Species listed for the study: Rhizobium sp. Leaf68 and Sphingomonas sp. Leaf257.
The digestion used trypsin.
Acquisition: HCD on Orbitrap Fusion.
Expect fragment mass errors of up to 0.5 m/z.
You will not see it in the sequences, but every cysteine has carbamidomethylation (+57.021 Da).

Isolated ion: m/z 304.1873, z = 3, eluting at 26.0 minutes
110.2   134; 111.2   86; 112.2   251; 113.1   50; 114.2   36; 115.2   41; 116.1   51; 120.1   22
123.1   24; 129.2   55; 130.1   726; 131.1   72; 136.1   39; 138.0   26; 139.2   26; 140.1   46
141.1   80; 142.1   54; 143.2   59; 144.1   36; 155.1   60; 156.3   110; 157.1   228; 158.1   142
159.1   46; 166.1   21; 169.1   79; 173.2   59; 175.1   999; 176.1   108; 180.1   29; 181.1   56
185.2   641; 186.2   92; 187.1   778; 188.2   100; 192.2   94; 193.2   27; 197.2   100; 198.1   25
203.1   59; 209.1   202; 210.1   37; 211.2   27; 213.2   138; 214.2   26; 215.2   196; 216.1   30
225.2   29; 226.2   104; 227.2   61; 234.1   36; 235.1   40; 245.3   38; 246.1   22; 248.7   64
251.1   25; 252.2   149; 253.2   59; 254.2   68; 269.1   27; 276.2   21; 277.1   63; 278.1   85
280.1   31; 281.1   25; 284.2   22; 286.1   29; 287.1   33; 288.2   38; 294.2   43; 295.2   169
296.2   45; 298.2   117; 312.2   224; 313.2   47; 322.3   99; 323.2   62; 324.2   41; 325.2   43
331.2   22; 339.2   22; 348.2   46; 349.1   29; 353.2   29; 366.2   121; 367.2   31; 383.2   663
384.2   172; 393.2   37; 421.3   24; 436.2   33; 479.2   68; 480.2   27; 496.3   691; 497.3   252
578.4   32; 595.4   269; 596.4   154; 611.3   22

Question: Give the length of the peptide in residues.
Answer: Residue count: 8.

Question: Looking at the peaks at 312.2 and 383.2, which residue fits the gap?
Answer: The gap amounts to 71.0; the matching residue is alanine (A) at residue mass 71.0.

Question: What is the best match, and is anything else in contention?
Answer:
#1 TTLVIAHR [very high, 98%]

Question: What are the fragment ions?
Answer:
  175.1 y1
  312.2 y2
  383.2 y3
  192.2 y3++
  496.3 y4
  595.4 y5
  203.1 b2
  295.2 y2-NH3
  366.2 y3-NH3
  185.2 b2-H2O
  367.2 y3-NH3 iso1
  384.2 y3 iso1
  497.3 y4 iso1

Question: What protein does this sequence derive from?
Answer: Metal ABC transporter permease (A4A59_17720, A0A154IIQ0, Rhizobium leguminosarum), residues 548 to 555; it is shared, with other genes numbering 93.

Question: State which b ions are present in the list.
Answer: b2.

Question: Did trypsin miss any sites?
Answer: None.